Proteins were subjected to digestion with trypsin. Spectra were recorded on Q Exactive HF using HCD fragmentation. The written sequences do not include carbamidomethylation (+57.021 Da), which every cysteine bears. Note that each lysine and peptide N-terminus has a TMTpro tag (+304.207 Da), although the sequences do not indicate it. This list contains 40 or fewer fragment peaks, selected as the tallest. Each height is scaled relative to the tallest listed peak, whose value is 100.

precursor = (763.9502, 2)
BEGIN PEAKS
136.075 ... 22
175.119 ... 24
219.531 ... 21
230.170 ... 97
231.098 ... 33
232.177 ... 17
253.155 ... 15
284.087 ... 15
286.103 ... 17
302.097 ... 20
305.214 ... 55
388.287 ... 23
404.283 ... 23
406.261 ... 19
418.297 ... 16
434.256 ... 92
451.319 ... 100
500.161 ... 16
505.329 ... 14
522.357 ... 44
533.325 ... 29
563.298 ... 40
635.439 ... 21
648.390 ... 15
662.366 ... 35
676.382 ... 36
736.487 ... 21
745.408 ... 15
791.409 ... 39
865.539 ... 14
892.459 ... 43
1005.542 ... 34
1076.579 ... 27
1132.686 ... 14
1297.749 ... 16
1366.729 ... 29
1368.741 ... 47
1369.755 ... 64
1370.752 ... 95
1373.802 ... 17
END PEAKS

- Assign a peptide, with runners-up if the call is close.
  1. EVEETLAK (99%)

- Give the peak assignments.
  451.319 -> y1, 522.357 -> y2, 635.439 -> y3, 736.487 -> y4, 865.539 -> y5, 434.256 -> b1, 533.325 -> b2, 662.366 -> b3, 791.409 -> b4, 892.459 -> b5, 1005.542 -> b6, 1076.579 -> b7, 406.261 -> a1, 505.329 -> a2, 305.214 -> intact tag

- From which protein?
  Trigger factor-like protein TIG, Chloroplastic (TIG, Q8S9L5), residues 382 to 389; it is shared, with other genes numbering 1.